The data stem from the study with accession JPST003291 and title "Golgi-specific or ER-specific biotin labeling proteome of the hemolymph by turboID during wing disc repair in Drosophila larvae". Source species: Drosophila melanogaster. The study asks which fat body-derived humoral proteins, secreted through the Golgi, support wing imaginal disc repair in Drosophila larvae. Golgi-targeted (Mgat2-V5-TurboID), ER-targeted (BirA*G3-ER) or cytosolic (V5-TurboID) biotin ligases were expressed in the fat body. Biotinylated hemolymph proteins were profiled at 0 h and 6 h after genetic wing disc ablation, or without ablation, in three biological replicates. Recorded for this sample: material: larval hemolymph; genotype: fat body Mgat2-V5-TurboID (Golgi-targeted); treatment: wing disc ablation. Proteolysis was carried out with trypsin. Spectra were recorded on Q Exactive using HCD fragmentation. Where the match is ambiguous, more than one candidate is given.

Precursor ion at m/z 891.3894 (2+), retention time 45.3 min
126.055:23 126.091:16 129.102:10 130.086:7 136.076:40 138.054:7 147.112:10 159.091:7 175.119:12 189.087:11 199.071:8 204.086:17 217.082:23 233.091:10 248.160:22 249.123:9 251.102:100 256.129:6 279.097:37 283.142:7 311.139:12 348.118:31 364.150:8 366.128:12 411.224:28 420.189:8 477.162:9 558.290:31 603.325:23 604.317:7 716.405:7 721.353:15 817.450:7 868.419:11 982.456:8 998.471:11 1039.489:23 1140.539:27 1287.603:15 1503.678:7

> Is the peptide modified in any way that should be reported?
Nope.

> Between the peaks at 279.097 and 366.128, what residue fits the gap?
Gap of 87.031 observed, consistent with residue mass 87.032 for serine (S).

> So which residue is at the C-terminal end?
Lysine, i.e. K.

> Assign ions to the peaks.
y1-H2O+ 129.102 | y1-NH3+ 130.086 | imm(Y) 136.076 | y1+ 147.112 | internal SE-CO 189.087 | internal SE-H2O 199.071 | internal SE 217.082 | y2+ 248.160 | internal FT 249.123 | a2+ 251.102 | b2+ 279.097 | internal FY-CO 283.142 | internal FY 311.139 | b3-H2O+ 348.118 | internal SEF 364.150 | b3+ 366.128 | y3+ 411.224 | internal FTGN 420.189 | b4-H2O+ 477.162 | y4+ 558.290 | y5+ 721.353 | y6+ 868.419 | y7+ 982.456 | y8+ 1039.489 | y9+ 1140.539 | y10+ 1287.603 | y12+ 1503.678

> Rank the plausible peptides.
DYSEFTGNFYFYTK
Estimated probability: 99%
Lower-ranked matches: -

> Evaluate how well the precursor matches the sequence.
Referenced to the computed m/z of 891.3883, the error is +1.2 ppm.